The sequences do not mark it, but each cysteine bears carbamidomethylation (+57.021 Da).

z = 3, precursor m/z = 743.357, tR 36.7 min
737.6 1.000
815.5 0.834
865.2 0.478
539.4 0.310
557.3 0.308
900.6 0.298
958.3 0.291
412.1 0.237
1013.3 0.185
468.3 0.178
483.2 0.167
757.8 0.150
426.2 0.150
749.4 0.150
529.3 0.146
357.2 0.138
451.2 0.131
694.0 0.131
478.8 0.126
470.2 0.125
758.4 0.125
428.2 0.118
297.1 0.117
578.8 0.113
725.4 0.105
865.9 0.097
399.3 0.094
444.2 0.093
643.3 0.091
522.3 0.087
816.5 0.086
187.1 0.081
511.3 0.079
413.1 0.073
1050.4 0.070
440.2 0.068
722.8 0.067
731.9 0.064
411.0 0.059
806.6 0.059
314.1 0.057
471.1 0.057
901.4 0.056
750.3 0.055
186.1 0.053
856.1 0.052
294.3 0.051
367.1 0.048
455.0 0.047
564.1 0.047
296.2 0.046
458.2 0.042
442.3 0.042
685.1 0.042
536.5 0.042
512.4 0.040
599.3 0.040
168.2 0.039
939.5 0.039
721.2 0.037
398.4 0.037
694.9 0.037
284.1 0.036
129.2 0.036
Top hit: QGQDAVDQTEAETPAENLRR
Confidence: confident
Calculated mass: 2227.0465 Da
Cleavages seen: 14 of 19
Neutral mass: 2227.049 Da
Termini: one end was not made by the enzyme
Stretches of unproven order: A11-E12, A15-N17, L18-R20
Ions assigned:
737.6 1.000 <prec-H2O 3+>
815.5 0.834 <y14 2+>
865.2 0.478 <y15 2+>
539.4 0.310 <n/a>
557.3 0.308 <n/a>
900.6 0.298 <y16 2+>
958.3 0.291 <y17 2+>
412.1 0.237 <b4-NH3>
1013.3 0.185 <n/a>
468.3 0.178 <n/a>
483.2 0.167 <b5-NH3>
757.8 0.150 <y13 2+>
426.2 0.150 <y3-H2O>
749.4 0.150 <n/a>
529.3 0.146 <n/a>
357.2 0.138 <n/a>
451.2 0.131 <n/a>
694.0 0.131 <y12 2+>
478.8 0.126 <y8 2+>
470.2 0.125 <n/a>
758.4 0.125 <y6>
428.2 0.118 <y7 2+>
297.1 0.117 <b3-NH3>
578.8 0.113 <y10 2+>
725.4 0.105 <n/a>
865.9 0.097 <n/a>
399.3 0.094 <n/a>
444.2 0.093 <y3>
643.3 0.091 <y11 2+>
522.3 0.087 <n/a>
816.5 0.086 <n/a>
187.1 0.081 <n/a>
511.3 0.079 <n/a>
413.1 0.073 <b4-NH3 M+1>
1050.4 0.070 <y19 2+>
440.2 0.068 <n/a>
722.8 0.067 <n/a>
731.9 0.064 <n/a>
411.0 0.059 <n/a>
806.6 0.059 <n/a>
314.1 0.057 <b3>
471.1 0.057 <n/a>
901.4 0.056 <n/a>
750.3 0.055 <n/a>
186.1 0.053 <b2>
856.1 0.052 <n/a>
294.3 0.051 <n/a>
367.1 0.048 <n/a>
455.0 0.047 <n/a>
564.1 0.047 <n/a>
296.2 0.046 <b3-H2O>
458.2 0.042 <n/a>
442.3 0.042 <n/a>
685.1 0.042 <n/a>
536.5 0.042 <n/a>
512.4 0.040 <n/a>
599.3 0.040 <b6>
168.2 0.039 <b2-H2O>
939.5 0.039 <y8-NH3>
721.2 0.037 <n/a>
398.4 0.037 <n/a>
694.9 0.037 <n/a>
284.1 0.036 <n/a>
129.2 0.036 <n/a>

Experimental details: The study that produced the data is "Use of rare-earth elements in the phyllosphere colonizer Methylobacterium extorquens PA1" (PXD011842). Organism(s): Methylorubrum extorquens PA1. Experimental condition: strain: PA1; material: bacterial cells; setting: in planta (Arabidopsis thaliana phyllosphere). Enzyme: trypsin. The fragmentation method was HCD, and the measurements were made on Orbitrap Fusion. Low-resolution MS/MS; allow 0.5 m/z on fragment masses.